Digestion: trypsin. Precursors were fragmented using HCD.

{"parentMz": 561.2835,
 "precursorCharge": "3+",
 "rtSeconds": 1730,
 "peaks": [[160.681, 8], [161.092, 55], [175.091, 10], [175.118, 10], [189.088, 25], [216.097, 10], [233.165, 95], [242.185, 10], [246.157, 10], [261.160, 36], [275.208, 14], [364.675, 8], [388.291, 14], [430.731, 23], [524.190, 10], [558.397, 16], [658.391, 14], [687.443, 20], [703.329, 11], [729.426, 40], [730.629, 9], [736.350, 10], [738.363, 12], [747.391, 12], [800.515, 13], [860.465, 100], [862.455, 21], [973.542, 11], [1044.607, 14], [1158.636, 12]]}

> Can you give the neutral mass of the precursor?
1680.829 Da, calculated as (m/z − 1.00728) × 3.

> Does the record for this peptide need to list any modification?
Nope.

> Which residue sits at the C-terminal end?
K, that is, lysine.

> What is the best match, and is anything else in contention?
TSDGYNDELEGILKK (0.99)

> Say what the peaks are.
a2: 161.092
b2: 189.088
y2: 275.208
y3: 388.291
b5: 524.190
y5: 558.397
y6: 687.443
y13-H2O++: 738.363
y13++: 747.391
y7: 800.515
y9: 1044.607
y10: 1158.636

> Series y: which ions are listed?
y2, y3, y5, y6, y7, y9, y10 and y13.

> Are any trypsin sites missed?
1 skipped, after K14.

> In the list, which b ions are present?
b2 and b5.

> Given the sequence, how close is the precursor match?
The calculated m/z comes out at 561.2808, for an error of +4.8 ppm.